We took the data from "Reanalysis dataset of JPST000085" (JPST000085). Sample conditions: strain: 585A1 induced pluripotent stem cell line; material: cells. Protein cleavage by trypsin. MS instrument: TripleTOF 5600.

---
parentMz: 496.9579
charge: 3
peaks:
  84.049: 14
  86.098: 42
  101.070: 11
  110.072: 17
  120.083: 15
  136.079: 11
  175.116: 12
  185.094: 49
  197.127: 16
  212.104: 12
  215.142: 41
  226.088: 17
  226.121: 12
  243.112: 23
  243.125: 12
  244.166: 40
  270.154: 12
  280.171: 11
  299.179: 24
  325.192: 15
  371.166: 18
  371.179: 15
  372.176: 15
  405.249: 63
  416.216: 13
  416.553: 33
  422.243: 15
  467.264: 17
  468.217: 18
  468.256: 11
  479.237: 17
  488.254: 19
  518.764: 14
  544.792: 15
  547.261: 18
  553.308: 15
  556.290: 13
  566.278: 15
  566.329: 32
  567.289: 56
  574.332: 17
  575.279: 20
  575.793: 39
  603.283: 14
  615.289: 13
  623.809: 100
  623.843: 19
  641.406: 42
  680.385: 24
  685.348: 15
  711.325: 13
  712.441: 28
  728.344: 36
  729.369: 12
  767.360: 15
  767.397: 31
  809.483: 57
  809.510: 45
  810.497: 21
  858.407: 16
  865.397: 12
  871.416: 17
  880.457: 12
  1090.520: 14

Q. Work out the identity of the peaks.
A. Imm-L/I = 86.098, Imm-Q = 101.070, internal PAG = 226.121, b2 = 243.112, y2 = 244.166, b3 = 371.166, y8++ = 405.249, internal PAGLQ = 467.264, b4 = 468.217, internal PAGLQV = 566.329, b5 = 567.289, y6 = 641.406, b6 = 680.385, y7 = 712.441, y8 = 809.483

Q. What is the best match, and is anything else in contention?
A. NQQPVLPAGLQVPK
Match probability: 0.99

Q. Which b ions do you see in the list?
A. b2, b3, b4, b5 and b6.